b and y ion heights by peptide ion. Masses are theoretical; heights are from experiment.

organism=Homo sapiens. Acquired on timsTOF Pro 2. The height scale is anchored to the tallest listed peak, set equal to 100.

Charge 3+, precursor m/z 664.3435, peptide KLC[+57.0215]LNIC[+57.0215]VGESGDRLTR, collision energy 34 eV
(242.186,18) "b2"
(273.180,54) "y4(2+)"
(276.167,31) "y2"
(371.718,18) "b6(2+)"
(389.251,16) "y3"
(402.217,19) "b3"
(402.720,39) "y7(2+)"
(495.752,35) "y9(2+)"
(515.301,19) "b4"
(545.286,69) "y10(2+)"
(545.352,45) "y4"
(594.299,43) "b10(2+)"
(625.301,100) "y11(2+)"
(629.344,36) "b5"
(660.379,46) "y5"
(666.326,8) "b12(2+)"
(681.843,15) "y12(2+)"
(738.865,65) "y13(2+)"
(742.428,24) "b6"
(795.407,37) "y14(2+)"
(804.432,9) "y7"
(875.422,61) "y15(2+)"
(902.459,31) "b7"
(931.964,62) "y16(2+)"
(933.475,8) "y8"
(990.496,7) "y9"
(1362.679,18) "y12"

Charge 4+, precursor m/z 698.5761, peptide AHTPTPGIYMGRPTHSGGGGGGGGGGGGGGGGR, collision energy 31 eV
(373.170,100) "y11(2+)"
(430.192,73) "y13(2+)"
(460.226,61) "y6"
(517.248,50) "y7"
(574.269,30) "y8"
(631.291,47) "y9"
(688.312,64) "y10"
(690.348,15) "b13(2+)"
(745.334,31) "y11"
(1008.944,16) "y25(2+)"
(1030.441,35) "y16"
(1087.462,16) "y17"
(1509.654,15) "y21"

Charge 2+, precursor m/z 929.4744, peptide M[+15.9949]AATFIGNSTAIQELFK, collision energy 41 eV
(290.117,34) "b3"
(294.181,46) "y2"
(407.265,13) "y3"
(536.308,27) "y4"
(538.233,70) "b5"
(651.317,27) "b6"
(664.366,58) "y5"
(708.339,25) "b7"
(777.451,63) "y6"
(822.381,11) "b8"
(848.488,31) "y7"
(949.535,10) "y8"
(1036.567,12) "y9"
(1081.498,24) "b11"
(1150.610,69) "y10"
(1194.582,25) "b12"
(1207.632,100) "y11"
(1320.716,10) "y12"
(1467.784,47) "y13"
(1568.832,34) "y14"